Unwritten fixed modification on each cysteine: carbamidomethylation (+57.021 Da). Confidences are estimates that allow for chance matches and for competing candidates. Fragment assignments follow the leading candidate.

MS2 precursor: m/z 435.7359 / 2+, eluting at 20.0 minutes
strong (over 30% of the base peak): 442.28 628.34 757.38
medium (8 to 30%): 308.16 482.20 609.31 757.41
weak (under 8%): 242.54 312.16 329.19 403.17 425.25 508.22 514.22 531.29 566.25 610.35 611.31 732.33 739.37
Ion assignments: 312.16 = y_3-NH3 | 329.19 = y_3 | 425.25 = y_4-NH3 | 442.28 = y_4 | 611.31 = y_6-NH3 | 628.34 = y_6 | 739.37 = y_7-H2O | 757.38 = y_7
ID: LEGELGPR
Match confidence: 99%
Mods: none | Formula: C37H63N11O13 | Precursor error: -3.9 ppm | Intensity explained: 73% | Cleavages seen: 4 of 7 | Observed mass: 869.457 Da

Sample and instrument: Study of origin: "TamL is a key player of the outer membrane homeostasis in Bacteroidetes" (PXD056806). The origin of the sample is Flavobacterium johnsoniae. Recorded for this sample: medium: CYE medium. Digestion enzyme: trypsin. Instrument for these spectra: timsTOF Pro.